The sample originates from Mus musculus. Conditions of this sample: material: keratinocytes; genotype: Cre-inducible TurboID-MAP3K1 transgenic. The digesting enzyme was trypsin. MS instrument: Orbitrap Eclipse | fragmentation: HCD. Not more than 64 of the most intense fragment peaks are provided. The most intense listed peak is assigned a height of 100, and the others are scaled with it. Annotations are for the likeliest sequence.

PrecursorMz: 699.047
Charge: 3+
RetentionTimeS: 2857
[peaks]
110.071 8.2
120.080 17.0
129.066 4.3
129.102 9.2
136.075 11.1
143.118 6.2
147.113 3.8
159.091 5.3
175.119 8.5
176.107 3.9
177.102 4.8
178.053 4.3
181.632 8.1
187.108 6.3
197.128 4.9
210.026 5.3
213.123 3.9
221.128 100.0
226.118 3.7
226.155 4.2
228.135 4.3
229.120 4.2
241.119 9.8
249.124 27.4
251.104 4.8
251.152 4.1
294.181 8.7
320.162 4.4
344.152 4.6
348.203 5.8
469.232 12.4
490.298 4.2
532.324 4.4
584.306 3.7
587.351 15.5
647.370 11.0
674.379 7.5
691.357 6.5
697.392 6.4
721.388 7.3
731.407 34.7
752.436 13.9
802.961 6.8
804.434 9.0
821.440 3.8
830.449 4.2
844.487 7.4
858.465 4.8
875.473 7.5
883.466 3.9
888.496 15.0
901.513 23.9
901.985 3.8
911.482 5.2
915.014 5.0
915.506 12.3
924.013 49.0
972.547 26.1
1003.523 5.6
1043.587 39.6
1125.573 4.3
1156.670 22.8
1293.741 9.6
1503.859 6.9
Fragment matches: 175.119 is y1 +R | 490.298 is y4 +TLT | 587.351 is y5 +P | 294.181 is y5 2+ | 674.379 is y6 +S | 731.407 is y7 +G | 844.487 is y8 +L | 901.513 is y9 +G | 972.547 is y10 +A | 1043.587 is y11 +A | 1156.670 is y12 +L | 1293.741 is y13 +H | 647.370 is y13 2+ | 1503.859 is y15 +PL | 752.436 is y15 2+ | 802.961 is y16 2+ +T | 888.496 is y18 2+ +GN | 924.013 is y19 2+ +A | 249.124 is b2 +TF | 320.162 is b3 +A | 915.014 is y19-H2O 2+ | 915.506 is y19-NH3 2+ | 901.985 is b19-NH3 2+ | 221.128 is a2 | 129.066 is int. AG | 228.135 is int. GLG | 251.152 is int. LH | 348.203 is int. PLH | 532.324 is int. PLHLA | 110.071 is imm. H | 120.080 is imm. F
Candidate peptides:
#1 TFAGNTPLHLAAGLGSPTLTR (99%)
Mods: none; Theoretical neutral mass: 2094.1222 Da; From protein: Nuclear factor NF-kappa-B p100 subunit (Nfkb2, Q9WTK5); Residues: 665-685; Organism: Mus musculus; Neutral mass: 2094.119 Da; Order taken from the database: T1-F2, G4-N5, P7-L8, T18-T20